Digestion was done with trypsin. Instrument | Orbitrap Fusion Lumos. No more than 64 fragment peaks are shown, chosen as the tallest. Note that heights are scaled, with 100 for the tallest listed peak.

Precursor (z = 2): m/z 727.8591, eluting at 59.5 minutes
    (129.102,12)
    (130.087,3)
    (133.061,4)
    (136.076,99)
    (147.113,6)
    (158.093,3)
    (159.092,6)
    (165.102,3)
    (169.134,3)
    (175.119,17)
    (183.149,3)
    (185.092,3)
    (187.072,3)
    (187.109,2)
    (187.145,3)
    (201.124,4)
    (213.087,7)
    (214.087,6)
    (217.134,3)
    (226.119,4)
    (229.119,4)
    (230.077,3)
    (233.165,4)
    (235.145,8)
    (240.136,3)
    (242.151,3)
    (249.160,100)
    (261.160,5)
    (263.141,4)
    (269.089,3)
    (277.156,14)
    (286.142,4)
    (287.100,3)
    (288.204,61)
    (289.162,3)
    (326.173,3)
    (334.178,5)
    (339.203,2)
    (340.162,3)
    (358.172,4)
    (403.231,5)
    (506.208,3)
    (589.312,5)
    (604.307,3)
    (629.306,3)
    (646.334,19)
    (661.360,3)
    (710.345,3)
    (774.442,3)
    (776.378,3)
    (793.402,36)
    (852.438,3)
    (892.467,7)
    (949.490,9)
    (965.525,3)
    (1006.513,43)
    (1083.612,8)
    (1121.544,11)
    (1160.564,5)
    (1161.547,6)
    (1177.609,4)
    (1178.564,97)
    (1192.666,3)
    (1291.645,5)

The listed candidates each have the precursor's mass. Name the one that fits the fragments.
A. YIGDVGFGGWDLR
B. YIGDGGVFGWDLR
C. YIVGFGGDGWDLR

Which one? B, YIGDGGVFGWDLR. b and y ions matched to peaks: 11 for A, 14 for B and 8 for C.

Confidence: high
Peak assignments:
ion	m/z
y1	175.119
y2	288.204
y3	403.231
y4	589.312
y5	646.334
y6	793.402
y7	892.467
y8	949.490
y9	1006.513
y10	1121.544
y11	1178.564
y12	1291.645
b2	277.156
b3	334.178
y1-17	158.093
y5-17	629.306
y6-17	776.378
y11-17	1161.547
a2	249.160
int(DL-28)	201.124
int(DL)	229.119
int(GDG)	230.077
int(IGD)	286.142
int(GDGG)	287.100
int(FGWD)	506.208
immonium Y	136.076
immonium W	159.092